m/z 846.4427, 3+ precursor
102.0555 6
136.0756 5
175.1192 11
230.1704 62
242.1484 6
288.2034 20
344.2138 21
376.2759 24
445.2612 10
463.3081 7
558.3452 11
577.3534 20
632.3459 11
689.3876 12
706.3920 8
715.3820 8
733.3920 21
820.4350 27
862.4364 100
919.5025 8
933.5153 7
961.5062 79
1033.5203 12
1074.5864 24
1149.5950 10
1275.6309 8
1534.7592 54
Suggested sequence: (+229.16)-TATETEVLQSVTEVNENSK(+229.16)
Assignment confidence: confident, 99%
Theoretical neutral mass: 2536.3274 Da | Precursor error: -8.3 ppm | Backbone bonds with an ion: 12 of 18 | Measured neutral mass: 2536.306 Da | Peptide ends: one end was not made by the enzyme | Residues whose order the peaks leave open: T1-E4, Q9-V11, T12-E13
Peaks accounted for: 102.0555 imm. E | 230.1704 tag ion | 242.1484 int LQ | 376.2759 y1 | 463.3081 y2 | 577.3534 y3 | 632.3459 b4 | 706.3920 y4 | 715.3820 b5-H2O | 733.3920 b5 | 820.4350 y5 | 862.4364 b6 | 919.5025 y6 | 933.5153 a7 | 961.5062 b7 | 1074.5864 b8 | 1149.5950 y8

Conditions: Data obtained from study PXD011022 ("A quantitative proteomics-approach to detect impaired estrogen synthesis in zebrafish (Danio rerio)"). Species: Danio rerio. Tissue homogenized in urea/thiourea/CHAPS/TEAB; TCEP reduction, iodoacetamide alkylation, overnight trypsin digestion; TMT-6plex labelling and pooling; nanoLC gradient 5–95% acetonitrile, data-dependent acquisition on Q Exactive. The protease used was trypsin. The mass spectrometer was Q Exactive.